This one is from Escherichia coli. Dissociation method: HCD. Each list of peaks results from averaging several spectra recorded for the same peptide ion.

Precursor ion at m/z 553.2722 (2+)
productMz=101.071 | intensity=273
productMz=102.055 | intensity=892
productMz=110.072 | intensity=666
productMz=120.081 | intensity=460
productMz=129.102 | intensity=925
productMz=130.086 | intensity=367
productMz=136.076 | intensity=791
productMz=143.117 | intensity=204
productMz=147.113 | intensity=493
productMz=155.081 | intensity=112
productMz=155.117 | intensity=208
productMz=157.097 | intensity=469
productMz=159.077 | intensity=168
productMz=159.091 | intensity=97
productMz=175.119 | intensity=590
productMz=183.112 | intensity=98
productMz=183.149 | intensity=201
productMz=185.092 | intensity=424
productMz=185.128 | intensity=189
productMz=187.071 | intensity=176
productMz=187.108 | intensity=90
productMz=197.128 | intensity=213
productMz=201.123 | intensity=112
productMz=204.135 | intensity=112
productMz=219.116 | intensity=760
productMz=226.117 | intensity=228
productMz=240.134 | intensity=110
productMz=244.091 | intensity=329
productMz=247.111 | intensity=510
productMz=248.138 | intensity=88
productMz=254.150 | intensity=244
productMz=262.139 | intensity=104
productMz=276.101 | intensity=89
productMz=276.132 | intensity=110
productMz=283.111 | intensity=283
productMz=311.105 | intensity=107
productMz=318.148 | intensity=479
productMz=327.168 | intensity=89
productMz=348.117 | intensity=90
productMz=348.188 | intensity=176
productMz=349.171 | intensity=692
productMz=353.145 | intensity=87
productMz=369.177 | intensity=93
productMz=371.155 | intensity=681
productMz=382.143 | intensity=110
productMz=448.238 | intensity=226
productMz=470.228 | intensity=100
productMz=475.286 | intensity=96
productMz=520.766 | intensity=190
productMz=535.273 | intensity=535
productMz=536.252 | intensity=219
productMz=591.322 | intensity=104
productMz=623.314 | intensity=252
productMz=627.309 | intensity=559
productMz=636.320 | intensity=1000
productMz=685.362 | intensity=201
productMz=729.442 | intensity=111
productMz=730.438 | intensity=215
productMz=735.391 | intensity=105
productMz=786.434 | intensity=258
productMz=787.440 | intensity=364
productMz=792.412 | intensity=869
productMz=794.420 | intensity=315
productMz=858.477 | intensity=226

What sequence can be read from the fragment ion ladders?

A neutral mass of 1104.530 Da follows from the precursor at m/z 553.2722 with charge 2+.

In the y series, reading runs from the C-terminus and begins at water plus a proton (19.018):
y1 147.113: +128.095 = K
y2 262.139: +115.026 = D
y3 349.171: +87.032 = S
y4 448.238: +99.067 = V
y5 535.273: +87.035 = S
y6 636.320: +101.047 = T
y7 735.391: +99.071 = V
y8 792.412: +57.021 = G
The last y ion falls 313.13 short of MH+, which corresponds to a gap of unknown composition

We read the b series from the N-terminus, starting from a proton (1.007):
b2 185.092: +184.085 = a gap that fits P + S (order open)
b 371.155: +186.063 = a gap that fits W, or A + D, or E + G (order open)
b 470.228: +99.073 = V

Across the two ladders, b 185.092 to the complement of y 792.412: 129.04 = E

Partial sequence: <gap 184.085>EGVTSVSDK.

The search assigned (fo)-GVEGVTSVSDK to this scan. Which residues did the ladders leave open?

(fo)-GV weighs 184.085, for the gap of 184.085.
Peptide mass: 1104.530 Da (calculated).

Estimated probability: 0.99
Peak labels:
y1 +K	147.11
y2 +D	262.14
y3 +S	349.17
y4 +V	448.24
y5 +S	535.27
y6 +T	636.32
y7 +V	735.39
y8 +G	792.41
b2 +(fo)-GV	185.09
b4 +EG	371.16
b5 +V	470.23
y1-H2O	129.10
y1-NH3	130.09
b4-H2O	353.15
a2	157.10
imm E	102.06